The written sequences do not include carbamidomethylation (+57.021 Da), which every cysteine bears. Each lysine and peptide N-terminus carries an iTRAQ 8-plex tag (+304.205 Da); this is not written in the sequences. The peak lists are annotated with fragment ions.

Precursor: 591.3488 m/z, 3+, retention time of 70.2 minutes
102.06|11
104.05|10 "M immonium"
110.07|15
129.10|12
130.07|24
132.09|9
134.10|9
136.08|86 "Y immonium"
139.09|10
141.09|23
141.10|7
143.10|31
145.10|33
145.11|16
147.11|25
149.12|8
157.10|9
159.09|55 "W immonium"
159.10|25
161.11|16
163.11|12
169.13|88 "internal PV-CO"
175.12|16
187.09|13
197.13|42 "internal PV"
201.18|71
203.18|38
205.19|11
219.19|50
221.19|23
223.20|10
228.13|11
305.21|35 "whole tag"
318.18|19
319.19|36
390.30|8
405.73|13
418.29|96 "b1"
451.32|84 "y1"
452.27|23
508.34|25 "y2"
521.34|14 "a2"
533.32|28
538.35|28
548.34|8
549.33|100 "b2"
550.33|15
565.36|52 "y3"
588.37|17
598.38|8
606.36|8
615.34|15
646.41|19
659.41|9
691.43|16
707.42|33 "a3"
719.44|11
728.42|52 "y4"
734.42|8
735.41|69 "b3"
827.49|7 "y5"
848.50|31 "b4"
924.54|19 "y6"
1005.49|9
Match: LMWIPVYGGK, 99%
Precursor mass error: -4.0 ppm
Protein: Collagen alpha-1(XIV) chain (COL14A1, Q05707)
Location: 656-665
Protein's organism: Homo sapiens
Observed mass: 1771.025 Da

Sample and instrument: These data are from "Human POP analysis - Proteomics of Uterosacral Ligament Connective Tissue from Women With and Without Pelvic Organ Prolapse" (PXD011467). The sample comes from Homo sapiens. Sample conditions: material: uterosacral ligament connective tissue. The peptides come from proteins digested with trypsin. The data come from Q Exactive.